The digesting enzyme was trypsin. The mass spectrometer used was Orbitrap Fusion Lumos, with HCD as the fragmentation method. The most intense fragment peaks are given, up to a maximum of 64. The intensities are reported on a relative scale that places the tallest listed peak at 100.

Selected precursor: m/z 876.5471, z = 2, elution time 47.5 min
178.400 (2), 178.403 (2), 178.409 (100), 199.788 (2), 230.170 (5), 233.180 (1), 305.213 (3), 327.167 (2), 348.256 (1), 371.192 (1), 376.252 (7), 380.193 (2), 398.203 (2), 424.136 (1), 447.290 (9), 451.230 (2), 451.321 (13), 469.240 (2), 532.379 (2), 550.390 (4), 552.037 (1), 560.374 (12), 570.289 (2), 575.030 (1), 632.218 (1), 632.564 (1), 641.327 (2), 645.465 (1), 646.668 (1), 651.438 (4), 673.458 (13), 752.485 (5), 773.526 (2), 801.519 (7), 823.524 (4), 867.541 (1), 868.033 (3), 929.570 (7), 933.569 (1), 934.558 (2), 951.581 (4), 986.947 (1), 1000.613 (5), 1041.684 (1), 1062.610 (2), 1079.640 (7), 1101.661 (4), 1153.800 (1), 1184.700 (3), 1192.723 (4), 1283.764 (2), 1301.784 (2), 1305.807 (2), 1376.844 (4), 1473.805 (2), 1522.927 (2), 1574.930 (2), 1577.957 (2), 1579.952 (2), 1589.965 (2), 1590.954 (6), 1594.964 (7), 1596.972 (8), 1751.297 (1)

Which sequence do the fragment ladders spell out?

Precursor neutral mass is 1751.080 Da (m/z 876.5471, charge state 2+).

Starting from water plus a proton (19.018), the y series reads from the C-terminus:
y1 451.321: +432.303 = K(+304.21)
y2 550.390: +99.069 = V
y3 651.438: +101.048 = T
y4 752.485: +101.047 = T
y5 823.524: +71.039 = A
y6 951.581: +128.057 = Q
y7 1079.640: +128.059 = Q
y8 1192.723: +113.083 = L/I
y9 1305.807: +113.084 = L/I
y10 1376.844: +71.037 = A
Whole peptide (MH+) minus the last y ion: 375.24 = A with the terminal +304.21

The b series is read from the N-terminus and starts from a proton (1.007):
b1 376.252: +375.245 = A with the terminal +304.21
b2 447.290: +71.038 = A
b3 560.374: +113.084 = L/I
b4 673.458: +113.084 = L/I
b5 801.519: +128.061 = Q
b6 929.570: +128.051 = Q
b7 1000.613: +71.043 = A
b8 1101.661: +101.048 = T
b10 1301.784: +200.123 = possibly L/I + S, or T + V (order not shown)
Gap between the last b ion and the whole peptide (MH+, less water): 432.29 = K(+304.21)

Spectrum assigned to [+304.2071]-AALIQQATTVK[+304.2071] (calc. 1751.080 Da). Caveat: nothing in these steps tells L from I.

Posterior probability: 0.99
Fragment ions: 305.21 is cleaved tag; 348.26 is a1; 376.25 is b1; 447.29 is b2; 451.32 is y1; 532.38 is a3; 550.39 is y2; 560.37 is b3; 645.47 is a4; 651.44 is y3; 673.46 is b4; 752.49 is y4; 773.53 is a5; 801.52 is b5; 823.52 is y5; 867.54 is precursor-H2O++; 868.03 is precursor-NH3++; 929.57 is b6; 933.57 is y6-H2O; 934.56 is y6-NH3; 951.58 is y6; 1000.61 is b7; 1062.61 is y7-NH3; 1079.64 is y7; 1101.66 is b8; 1184.70 is b9-H2O; 1192.72 is y8; 1283.76 is b10-H2O; 1301.78 is b10; 1305.81 is y9; 1376.84 is y10